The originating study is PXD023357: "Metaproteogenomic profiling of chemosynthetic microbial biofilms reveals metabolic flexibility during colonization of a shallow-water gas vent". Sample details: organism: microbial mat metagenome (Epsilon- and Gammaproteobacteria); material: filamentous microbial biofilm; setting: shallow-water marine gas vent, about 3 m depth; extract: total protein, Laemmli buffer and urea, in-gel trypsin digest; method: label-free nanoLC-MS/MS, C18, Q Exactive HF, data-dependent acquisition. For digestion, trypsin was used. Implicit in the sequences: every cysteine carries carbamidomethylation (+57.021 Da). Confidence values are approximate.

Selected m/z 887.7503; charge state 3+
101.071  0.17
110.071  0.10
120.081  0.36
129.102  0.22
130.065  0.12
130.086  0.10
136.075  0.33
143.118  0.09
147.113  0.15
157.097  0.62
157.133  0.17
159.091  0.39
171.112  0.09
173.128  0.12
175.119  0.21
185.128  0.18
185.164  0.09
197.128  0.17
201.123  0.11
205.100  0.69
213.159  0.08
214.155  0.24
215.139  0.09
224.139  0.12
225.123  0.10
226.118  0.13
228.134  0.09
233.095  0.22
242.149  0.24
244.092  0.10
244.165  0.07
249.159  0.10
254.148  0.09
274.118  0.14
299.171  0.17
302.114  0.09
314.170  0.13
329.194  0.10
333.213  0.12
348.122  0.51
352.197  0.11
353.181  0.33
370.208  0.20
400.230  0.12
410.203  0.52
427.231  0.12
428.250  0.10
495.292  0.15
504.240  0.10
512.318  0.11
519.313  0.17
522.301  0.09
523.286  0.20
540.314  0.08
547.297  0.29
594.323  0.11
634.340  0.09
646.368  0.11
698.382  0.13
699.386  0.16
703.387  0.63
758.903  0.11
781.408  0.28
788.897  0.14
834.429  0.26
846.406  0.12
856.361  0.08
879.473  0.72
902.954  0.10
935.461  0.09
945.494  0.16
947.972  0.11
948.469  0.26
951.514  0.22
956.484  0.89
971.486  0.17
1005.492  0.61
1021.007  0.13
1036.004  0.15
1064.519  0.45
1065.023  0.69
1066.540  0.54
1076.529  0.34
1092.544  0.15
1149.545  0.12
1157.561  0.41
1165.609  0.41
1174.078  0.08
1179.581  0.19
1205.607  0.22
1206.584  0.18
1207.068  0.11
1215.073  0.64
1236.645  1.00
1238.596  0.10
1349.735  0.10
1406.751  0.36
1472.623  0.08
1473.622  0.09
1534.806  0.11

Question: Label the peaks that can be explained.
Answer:
175.119	y1
329.194	y3
400.230	y4
547.297	y5
646.368	y6
703.387	y7
352.197	y7^2
834.429	y8
948.469	y9
1005.492	y10
1076.529	y11
956.484	y18^2
1021.007	y19^2
1064.519	y20^2
1157.561	y21^2
1215.073	y22^2
233.095	b2
348.122	b3
1472.623	b12
947.972	y18-NH3^2
205.100	a2
226.118	internal-AGP
299.171	internal-GLAG
120.081	F immonium
159.091	W immonium
1065.023	y20^2 M+1
1473.622	b12 M+1

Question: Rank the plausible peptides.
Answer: TMDWSEPRPEWGLAGNMGVFAGPR
Est. probability: 99%
Other contenders: none found
Probably mixed in: QLQGIAVDAVFDSVSVK, charge 2, m/z 888.48; its peaks: y1 147.113, b2 242.149, y3 333.213, b3 370.208, b4 427.231, y5 519.313, b5 540.314, y6 634.340, y7 781.408, y9 951.514, y10 1066.540, y11 1165.609, y12 1236.645, y13 1349.735, y14 1406.751, y15 1534.806